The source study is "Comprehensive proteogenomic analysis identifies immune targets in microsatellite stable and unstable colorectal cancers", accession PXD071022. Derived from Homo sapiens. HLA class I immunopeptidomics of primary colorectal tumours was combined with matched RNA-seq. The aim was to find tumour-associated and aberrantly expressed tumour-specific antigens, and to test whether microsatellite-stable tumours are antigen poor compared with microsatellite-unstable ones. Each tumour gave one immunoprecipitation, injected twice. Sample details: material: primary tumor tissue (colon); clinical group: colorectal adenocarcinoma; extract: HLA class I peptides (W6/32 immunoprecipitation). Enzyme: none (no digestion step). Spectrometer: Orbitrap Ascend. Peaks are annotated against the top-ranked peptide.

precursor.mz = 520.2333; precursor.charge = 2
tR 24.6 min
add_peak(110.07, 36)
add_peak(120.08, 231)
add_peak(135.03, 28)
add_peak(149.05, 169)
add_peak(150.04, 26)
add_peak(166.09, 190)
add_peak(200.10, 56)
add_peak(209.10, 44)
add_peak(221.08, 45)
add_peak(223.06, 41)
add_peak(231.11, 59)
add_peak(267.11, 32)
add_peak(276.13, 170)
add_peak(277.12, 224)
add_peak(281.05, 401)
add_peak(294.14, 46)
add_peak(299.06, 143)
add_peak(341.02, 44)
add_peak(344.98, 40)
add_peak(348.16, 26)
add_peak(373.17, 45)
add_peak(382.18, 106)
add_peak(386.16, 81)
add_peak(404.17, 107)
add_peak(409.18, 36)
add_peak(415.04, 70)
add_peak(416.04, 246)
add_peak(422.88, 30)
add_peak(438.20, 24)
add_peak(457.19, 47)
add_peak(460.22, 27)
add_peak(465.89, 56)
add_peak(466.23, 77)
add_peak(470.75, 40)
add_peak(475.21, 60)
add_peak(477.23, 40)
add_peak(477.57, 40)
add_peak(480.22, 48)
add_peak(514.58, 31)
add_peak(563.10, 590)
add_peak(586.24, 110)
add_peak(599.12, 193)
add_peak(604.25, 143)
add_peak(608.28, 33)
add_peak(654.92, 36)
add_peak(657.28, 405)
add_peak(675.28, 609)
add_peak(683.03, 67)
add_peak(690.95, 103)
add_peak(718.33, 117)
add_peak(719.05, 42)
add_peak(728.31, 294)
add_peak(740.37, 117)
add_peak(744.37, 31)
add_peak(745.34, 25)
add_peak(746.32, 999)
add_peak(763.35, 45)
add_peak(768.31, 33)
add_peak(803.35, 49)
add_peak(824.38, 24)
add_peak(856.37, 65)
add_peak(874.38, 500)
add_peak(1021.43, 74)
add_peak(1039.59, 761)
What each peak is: 166.09 y1 +F, 294.14 y2 +Q, 267.11 b2 +EH, 404.17 b3 +H, 475.21 b4 +A, 604.25 b5 +E, 675.28 b6 +A, 746.32 b7 +A, 874.38 b8 +Q, 276.13 y2-H2O, 277.12 y2-NH3, 348.16 y3-NH3, 386.16 b3-H2O, 457.19 b4-H2O, 586.24 b5-H2O, 657.28 b6-H2O, 728.31 b7-H2O, 856.37 b8-H2O, 718.33 a7, 200.10 int. AQ, 209.10 int. HA, 409.18 int. HAEA, 110.07 Imm-H, 120.08 Imm-F
ID: EHHAEAAQF, 99%
Formula: C45H62N14O15; Error: +0.1 ppm; Explained intensity: 53%; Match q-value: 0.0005; Source protein: tRNA-splicing endonuclease subunit Sen54 (TSEN54, Q7Z6J9); Location: 354-362; Organism: Homo sapiens; Measured neutral mass: 1038.452 Da